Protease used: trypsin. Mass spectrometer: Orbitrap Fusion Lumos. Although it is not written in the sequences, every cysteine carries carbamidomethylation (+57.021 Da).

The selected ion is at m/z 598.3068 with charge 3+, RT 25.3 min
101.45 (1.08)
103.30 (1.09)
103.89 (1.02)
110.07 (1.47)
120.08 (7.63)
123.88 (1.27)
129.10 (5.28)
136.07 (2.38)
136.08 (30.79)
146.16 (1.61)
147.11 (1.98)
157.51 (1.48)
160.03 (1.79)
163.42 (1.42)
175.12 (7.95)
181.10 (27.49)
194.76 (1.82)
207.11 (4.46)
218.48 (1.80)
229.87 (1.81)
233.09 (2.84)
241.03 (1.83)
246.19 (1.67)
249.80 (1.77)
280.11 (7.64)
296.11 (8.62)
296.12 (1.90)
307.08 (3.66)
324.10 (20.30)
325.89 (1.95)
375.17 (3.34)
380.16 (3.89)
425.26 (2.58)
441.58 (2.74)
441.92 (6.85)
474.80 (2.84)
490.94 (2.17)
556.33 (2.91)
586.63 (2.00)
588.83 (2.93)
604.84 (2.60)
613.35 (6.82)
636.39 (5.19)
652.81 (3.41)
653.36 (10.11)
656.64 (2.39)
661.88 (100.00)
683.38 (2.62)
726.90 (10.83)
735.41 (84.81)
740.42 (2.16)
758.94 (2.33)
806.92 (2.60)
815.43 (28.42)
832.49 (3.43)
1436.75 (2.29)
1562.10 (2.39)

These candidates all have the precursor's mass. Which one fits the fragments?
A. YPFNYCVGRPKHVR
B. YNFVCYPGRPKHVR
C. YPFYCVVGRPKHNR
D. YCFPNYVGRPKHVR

Final answer: D, YCFPNYVGRPKHVR. b and y ions with a match: 5 for A, 4 for B, 2 for C and 10 for D.

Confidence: firm, 99%
Assigned peaks: 661.88 -> y11(2+); 735.41 -> y12(2+); 136.08 -> imm Y; 815.43 -> y13(2+); 324.10 -> b2; 726.90 -> y12-17(2+); 653.36 -> y11-17(2+); 296.11 -> a2; 175.12 -> y1; 120.08 -> imm F; 613.35 -> y10(2+); 636.39 -> y5; 832.49 -> y7-17; 375.17 -> PNY internal; 556.33 -> y9(2+); 474.80 -> y8(2+); 441.58 -> y11(3+); 604.84 -> y10-17(2+); 806.92 -> y13-17(2+); 425.26 -> y7(2+); 110.07 -> imm H